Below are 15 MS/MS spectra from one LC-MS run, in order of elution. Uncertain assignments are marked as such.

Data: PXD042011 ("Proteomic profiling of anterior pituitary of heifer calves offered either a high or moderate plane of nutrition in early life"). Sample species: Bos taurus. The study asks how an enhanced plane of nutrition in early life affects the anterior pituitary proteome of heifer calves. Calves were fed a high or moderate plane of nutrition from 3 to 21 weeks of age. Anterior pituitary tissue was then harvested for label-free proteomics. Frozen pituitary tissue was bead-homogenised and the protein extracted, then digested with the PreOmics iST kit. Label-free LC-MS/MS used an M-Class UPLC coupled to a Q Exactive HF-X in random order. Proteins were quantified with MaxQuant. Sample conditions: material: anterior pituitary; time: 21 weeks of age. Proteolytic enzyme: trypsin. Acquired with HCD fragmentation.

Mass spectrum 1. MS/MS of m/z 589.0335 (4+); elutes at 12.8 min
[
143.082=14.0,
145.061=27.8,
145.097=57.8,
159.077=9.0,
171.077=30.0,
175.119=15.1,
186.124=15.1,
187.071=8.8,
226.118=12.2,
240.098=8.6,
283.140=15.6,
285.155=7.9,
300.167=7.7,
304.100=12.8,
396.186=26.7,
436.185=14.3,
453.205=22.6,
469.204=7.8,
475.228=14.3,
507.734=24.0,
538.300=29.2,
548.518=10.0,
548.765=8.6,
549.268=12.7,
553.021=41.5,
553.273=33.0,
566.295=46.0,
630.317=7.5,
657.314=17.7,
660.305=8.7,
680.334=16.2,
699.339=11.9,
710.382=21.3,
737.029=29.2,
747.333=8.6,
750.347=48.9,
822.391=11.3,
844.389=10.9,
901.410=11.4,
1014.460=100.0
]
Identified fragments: y1 = 175.12, y4 = 475.23, y6 = 660.31, y7 = 747.33, y8 = 844.39, y9 = 901.41, y10 = 1014.46, y10++ = 507.73, y13++ = 657.31, y15++ = 750.35, y20+++ = 680.33, y21+++ = 699.34, y22+++ = 737.03, y22++++ = 553.02, b2 = 145.06, b3-H2O = 240.10, P(+15.99)G-CO internal = 143.08, GE-CO internal = 159.08, P(+15.99)G internal = 171.08, KG internal = 186.12, GE internal = 187.07, NGK internal = 300.17, P(+15.99)GP(+15.99)QG internal = 469.20, y22++++ iso1 = 553.27
ID: GSP(+15.99)GP(+15.99)QGIKGENGKP(+15.99)GPSGQNGER
Assignment confidence: 0.65

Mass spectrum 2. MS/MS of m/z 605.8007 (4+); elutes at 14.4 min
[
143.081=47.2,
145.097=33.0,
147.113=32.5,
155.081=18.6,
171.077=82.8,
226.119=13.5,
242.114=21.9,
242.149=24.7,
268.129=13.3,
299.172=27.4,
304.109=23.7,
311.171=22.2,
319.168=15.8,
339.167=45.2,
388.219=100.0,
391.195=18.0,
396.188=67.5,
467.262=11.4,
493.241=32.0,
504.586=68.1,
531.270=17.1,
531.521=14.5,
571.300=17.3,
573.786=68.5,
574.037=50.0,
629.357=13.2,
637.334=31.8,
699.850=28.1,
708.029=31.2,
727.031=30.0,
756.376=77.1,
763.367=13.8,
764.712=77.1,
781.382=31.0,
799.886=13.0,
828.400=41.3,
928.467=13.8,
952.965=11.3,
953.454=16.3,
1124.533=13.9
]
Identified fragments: y1 = 147.11, y4 = 388.22, y7 = 629.36, y10 = 928.47, y12++ = 571.30, y15++ = 699.85, y16++ = 756.38, y16+++ = 504.59, y17++ = 799.89, y18++ = 828.40, y23+++ = 708.03, y24+++ = 727.03, y25+++ = 764.71, y25++++ = 573.79, b3 = 242.11, b5 = 396.19, P(+15.99)G-CO internal = 143.08, GP internal = 155.08, P(+15.99)G internal = 171.08, GPA internal = 226.12, P(+15.99)K internal = 242.15, P(+15.99)GP internal = 268.13, GP(+15.99)K internal = 299.17, AP(+15.99)GP internal = 339.17, PAGP(+15.99)K internal = 467.26, y25++++ iso1 = 574.04
ID: GAP(+15.99)GPAGP(+15.99)KGSP(+15.99)GEAGRP(+15.99)GEAGLP(+15.99)GAK
Assignment confidence: 0.35
Lower-ranked matches: GAP(+15.99)GP(+15.99)AGPKGSP(+15.99)GEAGRP(+15.99)GEAGLP(+15.99)GAK (prob. 0.35)
Same sequence; the site is what is uncertain.

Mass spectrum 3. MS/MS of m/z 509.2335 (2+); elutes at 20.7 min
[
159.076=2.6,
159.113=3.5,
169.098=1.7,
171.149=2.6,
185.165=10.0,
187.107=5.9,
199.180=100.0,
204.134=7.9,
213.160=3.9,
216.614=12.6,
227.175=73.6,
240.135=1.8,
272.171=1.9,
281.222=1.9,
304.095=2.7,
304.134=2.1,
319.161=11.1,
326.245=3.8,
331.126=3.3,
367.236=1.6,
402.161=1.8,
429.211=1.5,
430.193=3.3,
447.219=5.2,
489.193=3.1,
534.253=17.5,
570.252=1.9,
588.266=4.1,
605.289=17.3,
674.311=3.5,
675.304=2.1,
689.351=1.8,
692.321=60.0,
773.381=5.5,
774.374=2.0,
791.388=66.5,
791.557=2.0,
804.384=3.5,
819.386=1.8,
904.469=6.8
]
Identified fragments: y2 = 187.11, y4 = 430.19, y7 = 774.37, b3 = 331.13, y2-H2O = 169.10
ID: QDSRTQDAP
Assignment confidence: 0.65

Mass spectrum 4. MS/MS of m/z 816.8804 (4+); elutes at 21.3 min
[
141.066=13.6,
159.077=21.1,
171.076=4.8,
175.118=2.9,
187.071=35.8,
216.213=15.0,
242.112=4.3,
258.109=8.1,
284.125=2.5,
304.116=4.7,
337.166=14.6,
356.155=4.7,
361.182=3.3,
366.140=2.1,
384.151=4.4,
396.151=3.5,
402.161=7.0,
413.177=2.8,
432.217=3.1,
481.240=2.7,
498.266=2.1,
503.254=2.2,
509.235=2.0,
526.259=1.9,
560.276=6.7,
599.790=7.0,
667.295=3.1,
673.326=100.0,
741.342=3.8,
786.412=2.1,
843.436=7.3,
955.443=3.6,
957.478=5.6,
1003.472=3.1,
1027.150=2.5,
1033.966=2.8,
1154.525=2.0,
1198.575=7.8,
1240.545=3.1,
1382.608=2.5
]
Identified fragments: y1 = 175.12, y3 = 361.18, y4 = 432.22, y5 = 503.25, y6 = 560.28, y7 = 673.33, y7++ = 337.17, y8 = 786.41, y9 = 843.44, y10 = 957.48, y13 = 1198.58, y13++ = 599.79, y16++ = 741.34, b2 = 187.07, b3 = 258.11, b5 = 402.16, b23++ = 1033.97, b26++ = 1154.53, b5-H2O = 384.15, b8-H2O = 667.30, a2 = 159.08, P(+15.99)G internal = 171.08, GSP internal = 242.11, PGE internal = 284.13, P(+15.99)GAN internal = 356.16, P(+15.99)GANG internal = 413.18, P(+15.99)GANGL internal = 526.26
ID: GEAGSP(+15.99)GIAGPKGEDGKDGSPGEP(+15.99)GANGLP(+15.99)GAAGER
Assignment confidence: 0.30

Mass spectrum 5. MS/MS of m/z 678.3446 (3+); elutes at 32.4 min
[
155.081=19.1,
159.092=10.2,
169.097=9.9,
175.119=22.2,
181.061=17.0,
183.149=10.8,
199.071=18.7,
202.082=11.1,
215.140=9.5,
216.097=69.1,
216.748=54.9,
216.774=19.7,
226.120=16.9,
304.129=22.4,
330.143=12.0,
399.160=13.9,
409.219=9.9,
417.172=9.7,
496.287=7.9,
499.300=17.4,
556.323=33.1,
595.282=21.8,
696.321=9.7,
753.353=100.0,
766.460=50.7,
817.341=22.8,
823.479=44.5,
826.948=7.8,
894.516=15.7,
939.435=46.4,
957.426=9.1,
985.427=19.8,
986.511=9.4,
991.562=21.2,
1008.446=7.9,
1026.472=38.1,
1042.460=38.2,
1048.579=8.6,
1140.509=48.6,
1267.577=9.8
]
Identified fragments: y1 = 175.12, y5 = 499.30, y6 = 556.32, y8 = 766.46, y9 = 823.48, y10 = 894.52, y11 = 991.56, y11++ = 496.29, y12 = 1048.58, b2 = 202.08, b6++ = 330.14, b8 = 817.34, b10 = 985.43, b11 = 1042.46, b14 = 1267.58, GPA internal = 226.12
ID: (+57.02)-SGDRGETGPAGPAGPIGPVGAR
Assignment confidence: 0.45
Lower-ranked matches: SGDRGE(+57.02)TGPAGPAGPIGPVGAR (prob. 0.05)
Same sequence; the site is what is uncertain.

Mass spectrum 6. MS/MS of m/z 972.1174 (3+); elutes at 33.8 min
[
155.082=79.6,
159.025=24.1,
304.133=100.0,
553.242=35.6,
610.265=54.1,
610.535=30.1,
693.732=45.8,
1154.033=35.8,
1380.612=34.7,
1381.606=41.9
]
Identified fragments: nothing assigned
ID: no reliable match

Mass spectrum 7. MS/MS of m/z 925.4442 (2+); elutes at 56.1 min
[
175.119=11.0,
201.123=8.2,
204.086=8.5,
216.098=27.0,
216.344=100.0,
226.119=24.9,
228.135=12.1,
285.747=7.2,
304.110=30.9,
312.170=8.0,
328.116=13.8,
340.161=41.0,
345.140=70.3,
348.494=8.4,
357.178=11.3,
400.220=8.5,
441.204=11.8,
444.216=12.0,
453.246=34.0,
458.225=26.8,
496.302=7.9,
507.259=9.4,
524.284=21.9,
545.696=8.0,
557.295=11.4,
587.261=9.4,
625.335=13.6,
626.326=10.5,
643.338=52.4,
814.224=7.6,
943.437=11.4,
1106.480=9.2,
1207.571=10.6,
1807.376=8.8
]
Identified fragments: y6 = 643.34, b2 = 216.10, b3 = 345.14, b4 = 458.23, b5 = 557.30, b8 = 943.44, y4-H2O = 400.22, y6-H2O = 625.34, b3-NH3 = 328.12, b4-NH3 = 441.20, PQ internal = 226.12, NL internal = 228.14, PQN internal = 340.16, NEI internal = 357.18, PQNL internal = 453.25, PQNLA internal = 524.28
ID: TNEIVEEQYTPQNLAT
Assignment confidence: 0.90
Precursor mass error: -0.2 ppm
Species: Bos taurus

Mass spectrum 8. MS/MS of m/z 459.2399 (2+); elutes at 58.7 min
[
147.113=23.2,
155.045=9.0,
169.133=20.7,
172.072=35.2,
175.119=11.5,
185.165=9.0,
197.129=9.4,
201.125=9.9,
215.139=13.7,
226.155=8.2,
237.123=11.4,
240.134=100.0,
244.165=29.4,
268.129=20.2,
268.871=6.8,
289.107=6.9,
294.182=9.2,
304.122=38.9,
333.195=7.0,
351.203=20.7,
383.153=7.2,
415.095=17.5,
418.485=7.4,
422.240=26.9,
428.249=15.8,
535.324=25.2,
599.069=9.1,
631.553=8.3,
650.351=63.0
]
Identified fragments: y1 = 147.11, y2 = 294.18, y3 = 351.20, y4 = 422.24, y5 = 535.32, y6 = 650.35, b2 = 155.05, b3 = 268.13, b4 = 383.15, y3-H2O = 333.20, a3 = 240.13
ID: D(-18.01)GIDLAGFK
Assignment confidence: 0.85
Precursor mass error: -0.2 ppm
Species: Bos taurus

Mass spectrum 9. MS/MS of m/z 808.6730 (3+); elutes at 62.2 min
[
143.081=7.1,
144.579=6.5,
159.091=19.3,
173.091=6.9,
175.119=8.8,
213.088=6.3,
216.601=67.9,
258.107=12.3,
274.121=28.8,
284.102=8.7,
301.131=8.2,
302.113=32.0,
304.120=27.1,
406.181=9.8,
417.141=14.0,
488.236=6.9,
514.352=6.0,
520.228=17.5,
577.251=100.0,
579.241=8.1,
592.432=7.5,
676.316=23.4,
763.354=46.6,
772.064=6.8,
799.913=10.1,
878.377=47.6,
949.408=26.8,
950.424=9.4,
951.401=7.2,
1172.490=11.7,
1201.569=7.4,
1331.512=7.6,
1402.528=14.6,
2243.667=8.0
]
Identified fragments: y1 = 175.12, y3 = 406.18, y4 = 520.23, y5 = 577.25, y6 = 676.32, y7 = 763.35, y8 = 878.38, y9 = 949.41, b2 = 302.11, b3 = 417.14, b11 = 1331.51, b12 = 1402.53, y18-NH3++ = 951.40, b2-H2O = 284.10, a2 = 274.12, AA internal = 143.08, DAA internal = 258.11, imm(W) = 159.09
ID: DWDSPYSHDLDAAADSVGNAC(+57.02)R picked at isotope +2
Assignment confidence: 0.99
Species: Bos taurus

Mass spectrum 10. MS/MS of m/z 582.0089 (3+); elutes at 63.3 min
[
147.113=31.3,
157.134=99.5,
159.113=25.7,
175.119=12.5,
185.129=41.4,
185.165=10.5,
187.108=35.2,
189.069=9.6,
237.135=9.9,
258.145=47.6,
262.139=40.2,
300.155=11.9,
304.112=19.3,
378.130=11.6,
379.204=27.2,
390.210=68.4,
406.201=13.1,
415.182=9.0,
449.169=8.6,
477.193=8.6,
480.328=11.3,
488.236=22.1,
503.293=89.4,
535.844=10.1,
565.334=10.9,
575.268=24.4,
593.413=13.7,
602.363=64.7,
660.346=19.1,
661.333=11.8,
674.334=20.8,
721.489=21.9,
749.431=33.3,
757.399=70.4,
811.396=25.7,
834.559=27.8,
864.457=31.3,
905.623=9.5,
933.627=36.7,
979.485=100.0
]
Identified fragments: y1 = 147.11, y2 = 262.14, y5 = 575.27, y6 = 674.33, y7 = 811.40, y7++ = 406.20, b4 = 480.33, b5 = 593.41, b7 = 834.56, b8 = 933.63, b9++ = 535.84, b2-NH3 = 237.14, b3-H2O++ = 175.12, a8 = 905.62
ID: RPLILQLVHVAP(+15.99)EDK
Assignment confidence: 0.30

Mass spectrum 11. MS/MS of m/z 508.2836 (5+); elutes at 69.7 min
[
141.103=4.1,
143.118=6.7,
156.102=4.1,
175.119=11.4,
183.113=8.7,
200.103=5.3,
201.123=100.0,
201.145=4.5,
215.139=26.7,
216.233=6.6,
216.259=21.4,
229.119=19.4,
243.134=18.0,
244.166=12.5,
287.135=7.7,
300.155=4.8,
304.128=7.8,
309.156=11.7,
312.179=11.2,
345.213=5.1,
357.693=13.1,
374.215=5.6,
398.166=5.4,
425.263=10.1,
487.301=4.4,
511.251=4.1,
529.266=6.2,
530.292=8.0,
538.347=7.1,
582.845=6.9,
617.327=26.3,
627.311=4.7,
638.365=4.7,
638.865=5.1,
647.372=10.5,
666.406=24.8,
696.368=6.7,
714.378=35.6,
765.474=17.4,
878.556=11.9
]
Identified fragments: y2 = 244.17, y3 = 345.21, y5 = 530.29, y6 = 617.33, y7 = 714.38, y7++ = 357.69, b2 = 243.13, b3 = 300.16, y7-H2O = 696.37, a2 = 215.14, GQT internal = 287.14, PPN internal = 309.16
ID: IEGLDIHFIHVKPPNLPSGQTPK
Assignment confidence: 0.90
Precursor mass error: +0.6 ppm
Species: Bos taurus

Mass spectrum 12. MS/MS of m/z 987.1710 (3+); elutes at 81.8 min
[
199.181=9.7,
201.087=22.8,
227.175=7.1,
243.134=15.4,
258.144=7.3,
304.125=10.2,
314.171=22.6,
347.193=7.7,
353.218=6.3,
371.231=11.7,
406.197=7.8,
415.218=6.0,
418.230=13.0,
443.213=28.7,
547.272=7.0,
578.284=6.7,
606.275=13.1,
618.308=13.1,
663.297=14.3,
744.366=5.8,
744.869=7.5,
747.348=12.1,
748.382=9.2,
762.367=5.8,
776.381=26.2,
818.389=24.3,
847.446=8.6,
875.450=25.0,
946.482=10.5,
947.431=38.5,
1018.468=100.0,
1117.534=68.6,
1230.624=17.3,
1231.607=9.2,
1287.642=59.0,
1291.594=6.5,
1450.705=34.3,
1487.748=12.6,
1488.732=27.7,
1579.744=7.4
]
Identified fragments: y14 = 1450.71, b2 = 201.09, b3 = 314.17, b7 = 818.39
ID: AEILFDESKFTLLPGQDAFVMAQTGTK picked at isotope +2
Assignment confidence: 0.35
Lower-ranked matches: ILAQATSDLVNAIKADAEGESDLENSRK picked at isotope +1 (prob. 0.10)
More than one sequence is compatible with the scan.

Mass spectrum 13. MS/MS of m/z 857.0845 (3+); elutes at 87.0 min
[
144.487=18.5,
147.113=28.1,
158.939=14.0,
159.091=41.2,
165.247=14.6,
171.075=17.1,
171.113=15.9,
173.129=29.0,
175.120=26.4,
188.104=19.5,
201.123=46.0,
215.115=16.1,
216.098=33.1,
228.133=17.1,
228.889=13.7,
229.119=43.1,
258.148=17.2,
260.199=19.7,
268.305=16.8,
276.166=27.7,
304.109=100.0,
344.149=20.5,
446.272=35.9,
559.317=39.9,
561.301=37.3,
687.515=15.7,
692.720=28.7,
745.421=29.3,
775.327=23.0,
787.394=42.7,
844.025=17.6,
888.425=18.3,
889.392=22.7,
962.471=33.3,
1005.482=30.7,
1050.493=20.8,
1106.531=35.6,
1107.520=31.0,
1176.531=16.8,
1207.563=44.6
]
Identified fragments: y1 = 175.12, y2 = 276.17, y4 = 446.27, y5 = 561.30, y7 = 745.42, y9 = 962.47, y11 = 1106.53, y12 = 1207.56, b2 = 216.10, b9 = 1005.48, b7-H2O = 775.33, b8-H2O = 888.43, b8-NH3 = 889.39, a2 = 188.10, IGG internal = 228.13
ID: NTSEFDVLVIGGGATGSGC(+57.02)ALDAVTR picked at isotope +2
Assignment confidence: 0.90
Species: Bos taurus

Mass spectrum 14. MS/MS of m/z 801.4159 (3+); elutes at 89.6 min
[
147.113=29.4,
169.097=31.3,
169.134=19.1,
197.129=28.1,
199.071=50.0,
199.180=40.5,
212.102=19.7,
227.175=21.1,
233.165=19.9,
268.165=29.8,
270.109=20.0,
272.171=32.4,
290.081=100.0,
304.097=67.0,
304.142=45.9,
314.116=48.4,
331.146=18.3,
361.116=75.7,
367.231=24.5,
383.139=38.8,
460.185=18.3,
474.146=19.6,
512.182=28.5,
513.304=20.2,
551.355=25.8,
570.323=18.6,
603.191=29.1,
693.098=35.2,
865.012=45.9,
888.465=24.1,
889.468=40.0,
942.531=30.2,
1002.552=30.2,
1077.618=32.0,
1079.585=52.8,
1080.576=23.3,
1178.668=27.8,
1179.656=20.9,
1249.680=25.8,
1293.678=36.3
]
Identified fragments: y2 = 272.17, y8 = 942.53, y9 = 1079.59, y10 = 1178.67, y11 = 1249.68, y16++ = 865.01, b3 = 314.12, b4 = 474.15, b5 = 603.19, PAV internal = 268.17, C(+57.02)EA internal = 361.12, PAVV internal = 367.23, AVC(+57.02)E internal = 460.19, PAVVIA internal = 551.36
ID: C(+39.99)AVC(+57.02)EAPAVVIAVHSQTIQIPR
Assignment confidence: 0.40

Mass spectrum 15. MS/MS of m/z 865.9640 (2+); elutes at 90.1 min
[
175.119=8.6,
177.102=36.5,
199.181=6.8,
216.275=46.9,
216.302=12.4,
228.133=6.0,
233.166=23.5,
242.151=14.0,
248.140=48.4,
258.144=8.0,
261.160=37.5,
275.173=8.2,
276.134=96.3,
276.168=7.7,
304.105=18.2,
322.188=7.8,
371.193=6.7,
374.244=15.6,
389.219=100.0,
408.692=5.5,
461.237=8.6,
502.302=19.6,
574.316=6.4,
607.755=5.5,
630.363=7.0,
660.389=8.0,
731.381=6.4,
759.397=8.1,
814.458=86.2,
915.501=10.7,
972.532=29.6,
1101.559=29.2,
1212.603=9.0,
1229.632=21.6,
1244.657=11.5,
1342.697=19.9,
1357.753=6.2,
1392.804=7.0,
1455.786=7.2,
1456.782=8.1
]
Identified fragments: y1 = 175.12, y2 = 322.19, y5 = 660.39, y7 = 814.46, y8 = 915.50, y9 = 972.53, y10 = 1101.56, y11 = 1229.63, y12 = 1342.70, y13 = 1455.79, b2 = 276.13, b3 = 389.22, b4 = 502.30, b5 = 630.36, b6 = 759.40, y11-NH3 = 1212.60, a1 = 177.10, a2 = 248.14, LQ internal = 242.15, LQE internal = 371.19, y13 iso1 = 1456.78
ID: (+57.02)-FALLQEGTPGPLQFR
Assignment confidence: 0.70